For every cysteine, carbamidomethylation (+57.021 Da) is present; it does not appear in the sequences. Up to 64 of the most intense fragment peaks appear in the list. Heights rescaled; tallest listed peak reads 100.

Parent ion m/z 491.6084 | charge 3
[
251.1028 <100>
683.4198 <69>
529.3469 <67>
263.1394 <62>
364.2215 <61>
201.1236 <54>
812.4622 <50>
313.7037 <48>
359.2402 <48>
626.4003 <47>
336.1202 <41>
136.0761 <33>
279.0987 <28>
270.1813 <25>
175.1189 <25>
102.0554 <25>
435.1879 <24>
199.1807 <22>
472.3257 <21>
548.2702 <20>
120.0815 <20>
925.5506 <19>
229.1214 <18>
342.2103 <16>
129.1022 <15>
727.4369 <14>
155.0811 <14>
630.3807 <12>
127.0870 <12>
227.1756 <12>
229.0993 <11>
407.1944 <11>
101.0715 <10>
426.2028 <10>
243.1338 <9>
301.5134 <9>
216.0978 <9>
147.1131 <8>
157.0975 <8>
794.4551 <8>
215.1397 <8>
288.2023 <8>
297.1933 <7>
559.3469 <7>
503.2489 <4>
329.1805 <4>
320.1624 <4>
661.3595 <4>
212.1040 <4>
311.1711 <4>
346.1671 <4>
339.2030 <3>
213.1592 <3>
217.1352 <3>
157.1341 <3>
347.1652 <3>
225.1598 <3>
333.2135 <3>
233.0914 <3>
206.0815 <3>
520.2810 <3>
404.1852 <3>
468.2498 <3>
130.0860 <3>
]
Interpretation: DYGVLLEGPGIALR 95%
Modifications: none; Formula: C67H109N17O20; Explained intensity: 70%; Bond coverage: 12 of 13; Measured neutral mass: 1471.803 Da; Residues the ladder does not order: D1-Y2
Annotated peaks:
102.06: E immonium
127.09: int(GP-CO)
129.10: int(GV-CO)
136.08: Y immonium
155.08: int(GP)
157.10: int(GV)
175.12: y1
199.18: int(LL-CO)
212.10: int(GPG)
213.16: int(VL)
215.14: int(LE-CO)
227.18: int(LL)
243.13: int(LE)
251.10: a2
270.18: int(GVL)
279.10: b2
288.20: y2
313.70: y6²⁺
320.16: int(YGV)
336.12: b3
339.20: int(PGIA)
342.21: y7²⁺
359.24: y3
407.19: a4
435.19: b4
472.33: y4
520.28: a5
529.35: y5
548.27: b5
626.40: y6
661.36: b6
683.42: y7
794.46: y8-H2O
812.46: y8
925.55: y9

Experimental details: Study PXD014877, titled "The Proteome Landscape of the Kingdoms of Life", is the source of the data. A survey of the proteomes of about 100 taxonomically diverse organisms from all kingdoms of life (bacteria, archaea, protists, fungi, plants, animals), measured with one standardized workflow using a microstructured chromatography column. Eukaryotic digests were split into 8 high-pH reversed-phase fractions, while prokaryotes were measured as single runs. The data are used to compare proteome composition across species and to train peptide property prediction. Sample details: organism: Gallus gallus; fraction: high-pH fraction 7. Protease for the digest: trypsin. The measurements used Q Exactive as the mass spectrometer and HCD for fragmentation.